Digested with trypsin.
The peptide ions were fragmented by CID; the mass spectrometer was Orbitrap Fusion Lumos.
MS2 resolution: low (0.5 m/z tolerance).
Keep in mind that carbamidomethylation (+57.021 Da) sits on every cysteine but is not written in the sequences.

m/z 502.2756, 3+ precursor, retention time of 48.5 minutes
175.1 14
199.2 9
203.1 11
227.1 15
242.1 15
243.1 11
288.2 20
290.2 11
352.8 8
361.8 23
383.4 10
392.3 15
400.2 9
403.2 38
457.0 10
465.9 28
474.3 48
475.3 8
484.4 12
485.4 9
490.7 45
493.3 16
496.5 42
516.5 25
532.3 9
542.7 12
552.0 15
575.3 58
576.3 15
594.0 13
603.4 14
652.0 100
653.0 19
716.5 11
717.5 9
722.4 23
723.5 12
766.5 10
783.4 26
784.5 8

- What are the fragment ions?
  [(175.1, "y1 +R"), (290.2, "y2 +D"), (403.2, "y3 +L"), (474.3, "y4 +A"), (575.3, "y5 +T"), (288.2, "y5^2"), (722.4, "y6 +F"), (361.8, "y6^2"), (242.1, "b2 +QL"), (783.4, "b8"), (392.3, "b8^2"), (465.9, "b9^2 +F"), (516.5, "b10^2 +T"), (552.0, "b11^2 +A"), (352.8, "y6-18^2"), (383.4, "b8-18^2"), (457.0, "b9-18^2"), (496.5, "prec-18^3"), (576.3, "y5+i"), (723.5, "y6+i"), (784.5, "b8+i")]

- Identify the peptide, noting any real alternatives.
  #1 QLKADGGLFTALDR [firm, 99%]

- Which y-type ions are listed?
  y1, y2, y3, y4, y5 and y6.